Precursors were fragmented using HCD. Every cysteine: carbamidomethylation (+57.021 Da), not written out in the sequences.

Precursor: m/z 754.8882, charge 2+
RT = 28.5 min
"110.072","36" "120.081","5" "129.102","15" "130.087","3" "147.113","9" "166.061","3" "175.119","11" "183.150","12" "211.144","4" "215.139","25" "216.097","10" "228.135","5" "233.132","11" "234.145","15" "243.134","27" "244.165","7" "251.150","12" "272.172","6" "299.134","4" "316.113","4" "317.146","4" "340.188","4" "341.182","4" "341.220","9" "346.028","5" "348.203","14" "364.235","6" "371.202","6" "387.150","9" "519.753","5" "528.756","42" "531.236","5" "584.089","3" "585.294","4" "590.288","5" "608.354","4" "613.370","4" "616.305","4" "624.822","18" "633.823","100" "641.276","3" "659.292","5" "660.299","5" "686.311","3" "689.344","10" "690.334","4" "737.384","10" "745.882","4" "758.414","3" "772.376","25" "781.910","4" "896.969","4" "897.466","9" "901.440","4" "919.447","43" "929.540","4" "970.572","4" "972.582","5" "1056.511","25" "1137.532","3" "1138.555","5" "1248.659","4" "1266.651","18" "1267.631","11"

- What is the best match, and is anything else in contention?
  LEPLHFLQCHSK
P(correct): 99%

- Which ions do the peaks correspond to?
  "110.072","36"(immonium H) "120.081","5"(immonium F) "129.102","15"(y1-H2O) "130.087","3"(y1-NH3) "147.113","9"(y1) "166.061","3"(unknown) "175.119","11"(unknown) "183.150","12"(internal PL-CO) "211.144","4"(internal PL) "215.139","25"(a2) "216.097","10"(unknown) "228.135","5"(unknown) "233.132","11"(unknown) "234.145","15"(y2) "243.134","27"(b2) "244.165","7"(unknown) "251.150","12"(internal LH) "272.172","6"(unknown) "299.134","4"(unknown) "316.113","4"(unknown) "317.146","4"(unknown) "340.188","4"(b3) "341.182","4"(unknown) "341.220","9"(unknown) "346.028","5"(unknown) "348.203","14"(internal PLH) "364.235","6"(unknown) "371.202","6"(y3) "387.150","9"(unknown) "519.753","5"(y8-H2O^2) "528.756","42"(y8^2) "531.236","5"(y4) "584.089","3"(unknown) "585.294","4"(y9^2) "590.288","5"(unknown) "608.354","4"(internal PLHFL) "613.370","4"(unknown) "616.305","4"(unknown) "624.822","18"(y10-H2O^2) "633.823","100"(y10^2) "641.276","3"(y5-H2O) "659.292","5"(y5) "660.299","5"(unknown) "686.311","3"(unknown) "689.344","10"(y11-H2O^2) "690.334","4"(unknown) "737.384","10"(b6) "745.882","4"(precursor-H2O^2) "758.414","3"(unknown) "772.376","25"(y6) "781.910","4"(unknown) "896.969","4"(unknown) "897.466","9"(unknown) "901.440","4"(y7-H2O) "919.447","43"(y7) "929.540","4"(unknown) "970.572","4"(unknown) "972.582","5"(unknown) "1056.511","25"(y8) "1137.532","3"(unknown) "1138.555","5"(b9) "1248.659","4"(unknown) "1266.651","18"(y10) "1267.631","11"(unknown)

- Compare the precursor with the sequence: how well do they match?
  m/z (calc) = 754.8876; error = +0.8 ppm.

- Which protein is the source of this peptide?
  Leucine-rich repeat and WD repeat-containing protein 1 (LRWD1, Q9UFC0), residues 273 to 284.